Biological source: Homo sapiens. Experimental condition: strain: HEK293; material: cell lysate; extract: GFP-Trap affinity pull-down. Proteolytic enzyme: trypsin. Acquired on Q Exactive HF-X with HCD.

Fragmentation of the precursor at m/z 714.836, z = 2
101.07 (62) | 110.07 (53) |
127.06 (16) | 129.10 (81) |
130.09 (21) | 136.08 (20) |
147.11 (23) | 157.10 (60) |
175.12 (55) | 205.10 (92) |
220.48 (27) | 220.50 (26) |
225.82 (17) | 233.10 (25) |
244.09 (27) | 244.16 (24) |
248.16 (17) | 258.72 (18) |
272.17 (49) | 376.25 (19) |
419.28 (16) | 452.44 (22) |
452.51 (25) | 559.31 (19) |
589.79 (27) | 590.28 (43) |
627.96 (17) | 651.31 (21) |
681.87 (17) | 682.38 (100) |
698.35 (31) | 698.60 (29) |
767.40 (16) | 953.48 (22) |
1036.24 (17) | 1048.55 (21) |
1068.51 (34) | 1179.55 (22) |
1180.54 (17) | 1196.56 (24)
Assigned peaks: 147.11: y1 +K, 248.16: y2 +T, 376.25: y3 +K, 767.40: y6 +EDF, 953.48: y8 +SV, 1068.51: y9 +D, 1196.56: y10 +Q, 233.10: b2 +TM, 129.10: y1-H2O, 130.09: y1-NH3, 1179.55: y10-NH3, 589.79: y10-H2O++, 590.28: y10-NH3++, 205.10: a2, 101.07: immonium Q
Candidate: TMQDSVEDFKTK, probability 0.99
Matched intensity: 42%
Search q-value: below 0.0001
Precursor neutral mass: 1427.657 Da